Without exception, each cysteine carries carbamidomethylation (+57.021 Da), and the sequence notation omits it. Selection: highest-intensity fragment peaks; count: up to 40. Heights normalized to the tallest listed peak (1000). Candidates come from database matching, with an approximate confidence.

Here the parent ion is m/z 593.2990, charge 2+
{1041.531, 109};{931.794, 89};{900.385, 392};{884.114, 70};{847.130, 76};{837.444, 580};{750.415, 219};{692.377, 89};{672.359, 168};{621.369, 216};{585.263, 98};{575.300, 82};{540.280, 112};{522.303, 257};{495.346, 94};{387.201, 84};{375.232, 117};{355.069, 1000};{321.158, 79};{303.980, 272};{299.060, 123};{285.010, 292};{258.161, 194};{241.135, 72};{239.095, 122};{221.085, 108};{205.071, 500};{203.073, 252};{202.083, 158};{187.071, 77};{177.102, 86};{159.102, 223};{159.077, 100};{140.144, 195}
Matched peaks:
837.444: y7
522.303: y4
750.415: y6
621.369: y5
202.083: b3
375.232: y3
1041.531: y9
Peptide matches:
  SGGFSEVFSLR 0.99
Modified residues: none; Chemical formula: C53H80N14O17; Theoretical neutral mass: 1184.5826 Da; Intensity explained: 25%; Bonds covered: 7 of 10; Protein: Uncharacterized protein ccdc136b isoform X1 (ccdc136b, A0A8M2BBU7)

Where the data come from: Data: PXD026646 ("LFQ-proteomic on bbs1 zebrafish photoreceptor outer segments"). The sample originates from Danio rerio. Sample conditions: material: photoreceptor outer segments (retina); genotype: bbs1 knockout; time: adult, 5 months; extract: sucrose gradient enriched outer segments. Proteolytic enzyme: trypsin. The mass spectrometer used was Q Exactive HF, with HCD as the fragmentation method.